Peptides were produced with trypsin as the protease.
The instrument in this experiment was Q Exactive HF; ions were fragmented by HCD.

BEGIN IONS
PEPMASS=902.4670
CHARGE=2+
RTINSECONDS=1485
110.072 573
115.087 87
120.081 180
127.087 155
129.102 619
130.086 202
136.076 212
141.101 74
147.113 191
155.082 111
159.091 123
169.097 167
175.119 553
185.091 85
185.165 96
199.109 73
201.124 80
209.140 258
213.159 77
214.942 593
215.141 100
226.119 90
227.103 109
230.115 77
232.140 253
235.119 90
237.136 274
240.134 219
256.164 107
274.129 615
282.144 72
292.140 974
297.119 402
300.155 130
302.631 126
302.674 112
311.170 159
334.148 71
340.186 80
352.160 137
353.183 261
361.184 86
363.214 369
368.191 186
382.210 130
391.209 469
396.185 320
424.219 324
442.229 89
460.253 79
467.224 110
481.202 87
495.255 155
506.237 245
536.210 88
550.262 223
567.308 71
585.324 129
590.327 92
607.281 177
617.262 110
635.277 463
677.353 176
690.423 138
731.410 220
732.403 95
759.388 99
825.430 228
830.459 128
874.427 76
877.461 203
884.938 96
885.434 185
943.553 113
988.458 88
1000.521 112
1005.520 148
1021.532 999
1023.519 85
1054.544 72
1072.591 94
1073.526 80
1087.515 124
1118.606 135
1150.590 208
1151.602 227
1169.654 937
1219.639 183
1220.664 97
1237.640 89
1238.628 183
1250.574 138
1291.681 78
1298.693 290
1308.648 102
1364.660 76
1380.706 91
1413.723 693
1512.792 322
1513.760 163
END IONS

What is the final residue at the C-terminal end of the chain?
Arginine, R.

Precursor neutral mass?
Result 1802.919 Da; calc: (m/z − 1.00728) × 2.

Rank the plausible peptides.
GPHVDEPELVSALVEGR
Reliability: almost certain
Lower-ranked matches: n/a

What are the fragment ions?
110.072 is immonium H, 127.087 is a(2), 155.082 is b(2), 175.119 is y(1), 232.140 is y(2), 274.129 is b(3)-H2O, 292.140 is b(3), 340.186 is int PEL, 352.160 is int HVD, 361.184 is y(3), 363.214 is a(4), 391.209 is b(4), 460.253 is y(4), 481.202 is int HVDE, 506.237 is b(5), 585.324 is y(11) 2+, 607.281 is a(6), 617.262 is b(6)-H2O, 635.277 is b(6), 731.410 is y(7), 825.430 is y(15) 2+, 943.553 is y(9), 1072.591 is y(10), 1073.526 is b(10), 1169.654 is y(11), 1298.693 is y(12), 1413.723 is y(13), 1512.792 is y(14)

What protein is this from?
Uncharacterized protein (LOC100831724, A0A0Q3IBX7), residues 236 to 252.

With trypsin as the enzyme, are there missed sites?
No site was missed.